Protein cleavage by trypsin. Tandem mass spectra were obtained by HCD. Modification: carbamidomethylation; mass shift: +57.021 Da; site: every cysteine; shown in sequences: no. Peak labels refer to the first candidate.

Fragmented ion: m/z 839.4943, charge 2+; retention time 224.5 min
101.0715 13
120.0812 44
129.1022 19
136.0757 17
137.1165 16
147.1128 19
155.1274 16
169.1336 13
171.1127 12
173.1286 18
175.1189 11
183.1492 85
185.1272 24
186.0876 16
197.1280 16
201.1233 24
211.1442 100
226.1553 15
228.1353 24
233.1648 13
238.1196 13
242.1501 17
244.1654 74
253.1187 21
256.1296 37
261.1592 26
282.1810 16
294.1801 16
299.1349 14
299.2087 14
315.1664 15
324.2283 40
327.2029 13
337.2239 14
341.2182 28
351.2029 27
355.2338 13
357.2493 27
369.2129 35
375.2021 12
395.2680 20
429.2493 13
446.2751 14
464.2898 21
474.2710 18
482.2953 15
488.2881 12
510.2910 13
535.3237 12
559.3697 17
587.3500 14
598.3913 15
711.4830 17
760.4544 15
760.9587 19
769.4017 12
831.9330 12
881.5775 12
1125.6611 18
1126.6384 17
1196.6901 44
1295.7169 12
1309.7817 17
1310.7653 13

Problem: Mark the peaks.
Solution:
| m/z | ion |
|---|---|
| 101.07 | Imm-Q |
| 129.10 | y1-H2O |
| 147.11 | y1 |
| 226.16 | y2-H2O |
| 228.14 | a3 |
| 238.12 | b3-H2O |
| 244.17 | y2 |
| 256.13 | b3 |
| 282.18 | int(APL) |
| 324.23 | int(PLI) |
| 341.22 | a4 |
| 351.20 | b4-H2O |
| 355.23 | int(LQL) |
| 357.25 | y3 |
| 369.21 | b4 |
| 395.27 | int(APLI) |
| 464.29 | b5-H2O |
| 482.30 | b5 |
| 510.29 | int(PLIAD) |
| 535.32 | b6-H2O |
| 598.39 | y5 |
| 711.48 | y6 |
| 760.45 | y14(2+) |
| 760.96 | y14(2+)+i |
| 881.58 | y8 |
| 1125.66 | y10 |
| 1196.69 | y11 |
| 1309.78 | y12 |

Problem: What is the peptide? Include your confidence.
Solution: SAPLIADQ(deam)AVLQLLPK
Conf.: 99%